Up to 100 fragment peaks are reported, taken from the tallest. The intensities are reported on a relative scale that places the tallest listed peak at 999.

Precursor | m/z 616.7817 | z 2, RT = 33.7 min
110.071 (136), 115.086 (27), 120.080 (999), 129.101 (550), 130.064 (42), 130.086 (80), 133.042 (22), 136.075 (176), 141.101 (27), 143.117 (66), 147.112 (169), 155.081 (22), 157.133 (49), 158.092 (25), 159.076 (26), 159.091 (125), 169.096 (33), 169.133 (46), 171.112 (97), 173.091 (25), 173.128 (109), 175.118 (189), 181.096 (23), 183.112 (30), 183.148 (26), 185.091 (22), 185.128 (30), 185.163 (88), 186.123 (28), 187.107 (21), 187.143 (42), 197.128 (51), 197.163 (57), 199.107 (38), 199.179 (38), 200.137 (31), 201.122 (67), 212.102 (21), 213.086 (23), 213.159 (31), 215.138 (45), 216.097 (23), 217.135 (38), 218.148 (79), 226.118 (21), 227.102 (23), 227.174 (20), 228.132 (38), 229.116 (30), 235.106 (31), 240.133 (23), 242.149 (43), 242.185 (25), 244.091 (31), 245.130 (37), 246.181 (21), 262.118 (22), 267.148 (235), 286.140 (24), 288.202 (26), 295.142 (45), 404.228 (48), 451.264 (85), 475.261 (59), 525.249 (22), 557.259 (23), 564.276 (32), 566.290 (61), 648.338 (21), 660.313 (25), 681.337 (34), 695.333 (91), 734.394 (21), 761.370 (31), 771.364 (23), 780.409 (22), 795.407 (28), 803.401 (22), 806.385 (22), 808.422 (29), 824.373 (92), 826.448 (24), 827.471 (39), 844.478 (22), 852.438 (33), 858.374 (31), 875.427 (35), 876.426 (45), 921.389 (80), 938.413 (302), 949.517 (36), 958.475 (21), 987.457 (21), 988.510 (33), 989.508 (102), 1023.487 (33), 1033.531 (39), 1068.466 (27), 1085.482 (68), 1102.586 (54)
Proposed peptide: FFNEEDYIR (75%); or FFNEEDYLR (25%)
Leucine and isoleucine cannot be told apart here.
Observed mass: 1231.549 Da
Peak identities, assuming the first:
175.118: y1+
288.202: y2+
451.264: y3+
566.290: y4+
695.333: y5+
824.373: y6+
938.413: y7+
1085.482: y8+
295.142: b2+
158.092: y1-NH3+
921.389: y7-NH3+
1068.466: y8-NH3+
267.148: a2+
120.080: imm F
136.075: imm Y

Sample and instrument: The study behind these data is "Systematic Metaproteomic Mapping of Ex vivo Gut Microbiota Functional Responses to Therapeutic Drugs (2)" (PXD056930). The study tests how 312 therapeutic compounds affect the metaproteomes of six ex vivo cultured human gut microbiota, looking at functional redundancy and antimicrobial resistance proteins. This deposit holds two label-free runs from the drug-screen plates. Experimental condition: organism: human gut metagenome; material: feces (ex vivo cultured gut microbiota). Cleaved with trypsin. Fragmentation was carried out by HCD, with Orbitrap Exploris 480 as the instrument.